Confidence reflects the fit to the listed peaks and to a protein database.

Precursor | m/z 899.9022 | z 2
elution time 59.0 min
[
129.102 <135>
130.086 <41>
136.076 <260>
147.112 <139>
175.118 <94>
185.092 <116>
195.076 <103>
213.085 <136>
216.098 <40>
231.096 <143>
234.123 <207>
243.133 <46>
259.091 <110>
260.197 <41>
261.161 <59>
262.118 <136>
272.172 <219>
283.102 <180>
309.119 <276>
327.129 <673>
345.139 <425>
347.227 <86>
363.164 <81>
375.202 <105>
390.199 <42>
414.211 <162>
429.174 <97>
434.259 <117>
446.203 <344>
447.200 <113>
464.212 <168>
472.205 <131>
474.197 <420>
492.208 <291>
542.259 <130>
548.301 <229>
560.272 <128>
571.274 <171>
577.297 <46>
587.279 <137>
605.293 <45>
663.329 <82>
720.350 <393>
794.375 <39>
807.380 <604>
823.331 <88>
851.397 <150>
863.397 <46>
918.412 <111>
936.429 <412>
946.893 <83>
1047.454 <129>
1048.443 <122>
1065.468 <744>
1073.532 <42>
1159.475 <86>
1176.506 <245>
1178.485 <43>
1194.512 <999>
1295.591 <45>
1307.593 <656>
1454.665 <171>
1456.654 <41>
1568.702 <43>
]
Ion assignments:
| m/z | ion |
|---|---|
| 147.112 | y(1) |
| 260.197 | y(2) |
| 347.227 | y(3) |
| 434.259 | y(4) |
| 548.301 | y(5) |
| 663.329 | y(6) |
| 720.350 | y(7) |
| 807.380 | y(8) |
| 936.429 | y(9) |
| 1065.468 | y(10) |
| 1194.512 | y(11) |
| 1307.593 | y(12) |
| 1454.665 | y(13) |
| 1568.702 | y(14) |
| 231.096 | b(2) |
| 345.139 | b(3) |
| 492.208 | b(4) |
| 605.293 | b(5) |
| 129.102 | y(1)-18 |
| 130.086 | y(1)-17 |
| 918.412 | y(9)-18 |
| 1047.454 | y(10)-18 |
| 1048.443 | y(10)-17 |
| 1176.506 | y(11)-18 |
| 213.085 | b(2)-18 |
| 327.129 | b(3)-18 |
| 474.197 | b(4)-18 |
| 587.279 | b(5)-18 |
| 464.212 | a(4) |
| 577.297 | a(5) |
| 216.098 | internal TN |
| 234.123 | internal NF-28 |
| 243.133 | internal LE |
| 259.091 | internal EE |
| 261.161 | internal FL |
| 262.118 | internal NF |
| 363.164 | internal TNF |
| 375.202 | internal NFL |
| 390.199 | internal FLE |
Match: ETNFLEEESGDNSSLK, probability 0.99
Modified residues: none
Chemical formula: C74H115N19O33
Calculated mass: 1797.7905 Da
Precursor mass error: -0.3 ppm
Bonds covered: 14 of 15
Protein: U3 small nucleolar RNA-associated protein 25 homolog (UTP25, Q68CQ4)
Species: Homo sapiens
Neutral mass: 1797.790 Da
Order not shown by the fragments: E1-T2

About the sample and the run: Organism(s): Homo sapiens. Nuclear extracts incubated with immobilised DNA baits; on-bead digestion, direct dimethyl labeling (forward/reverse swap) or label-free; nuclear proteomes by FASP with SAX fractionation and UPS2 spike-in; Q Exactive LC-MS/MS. The sample: strain: K562; treatment: none (nuclear proteome); extract: nuclear extract, FASP digest; method: label-free, SAX fractionation; fraction: SAX pH 3. For these spectra the fragmentation method was HCD.